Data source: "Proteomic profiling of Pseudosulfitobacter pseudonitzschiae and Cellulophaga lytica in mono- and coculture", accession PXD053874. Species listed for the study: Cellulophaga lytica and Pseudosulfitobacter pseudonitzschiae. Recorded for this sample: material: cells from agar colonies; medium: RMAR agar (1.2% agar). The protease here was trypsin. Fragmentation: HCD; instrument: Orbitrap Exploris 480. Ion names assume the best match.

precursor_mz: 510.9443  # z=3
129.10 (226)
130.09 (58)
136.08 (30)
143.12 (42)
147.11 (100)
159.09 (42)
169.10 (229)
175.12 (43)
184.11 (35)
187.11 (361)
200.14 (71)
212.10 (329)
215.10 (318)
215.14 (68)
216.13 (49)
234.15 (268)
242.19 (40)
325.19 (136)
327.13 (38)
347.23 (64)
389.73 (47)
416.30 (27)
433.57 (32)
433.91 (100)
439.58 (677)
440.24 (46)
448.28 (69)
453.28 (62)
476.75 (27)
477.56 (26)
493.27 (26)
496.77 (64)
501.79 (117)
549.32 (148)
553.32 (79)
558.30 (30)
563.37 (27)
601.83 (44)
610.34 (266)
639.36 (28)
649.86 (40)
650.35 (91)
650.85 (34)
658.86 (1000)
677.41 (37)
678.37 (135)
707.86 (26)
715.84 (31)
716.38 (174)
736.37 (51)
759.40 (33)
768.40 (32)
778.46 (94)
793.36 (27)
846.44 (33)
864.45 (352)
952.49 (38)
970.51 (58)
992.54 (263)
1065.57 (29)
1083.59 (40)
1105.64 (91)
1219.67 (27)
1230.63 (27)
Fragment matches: y1 +K = 147.11; y2 +S = 234.15; y3 +I = 347.23; y4 +T = 448.28; y5 +T = 549.32; y6 +E = 678.37; y7 +W = 864.45; y8 +K = 992.54; y8(2+) = 496.77; y9 +I = 1105.64; y9(2+) = 553.32; y10 +N = 1219.67; y10(2+) = 610.34; y11(2+) +P = 658.86; y11(3+) = 439.58; y12(2+) +D = 716.38; b2 +VD = 215.10; y1-18 = 129.10; y1-17 = 130.09; y2-18 = 216.13; y7-18 = 846.44; y10-17(2+) = 601.83; y11-18(2+) = 649.86; y12-17(2+) = 707.86; b6-17 = 650.35; b6-18(2+) = 325.19; a2 = 187.11; int PN-28 = 184.11; int PN = 212.10; int TI = 215.14; int IK = 242.19; int DPN = 327.13; int PNIK = 453.28; int PNIKW = 639.36; int PNIKWE = 768.40; Imm-W = 159.09
Peptide call: VDPNIKWETTISK (confidence 99%)
Elemental formula: C69H111N17O22; Calculated mass: 1529.8090 Da; Intensity explained: 80%; Backbone bonds with an ion: 12 of 12; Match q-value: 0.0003; From protein: TonB-dependent receptor plug (Celly_2491, F0RI27); Location: 673-685; Organism: Cellulophaga lytica; Measured neutral mass: 1529.811 Da; Peptide ends: one end was not made by the enzyme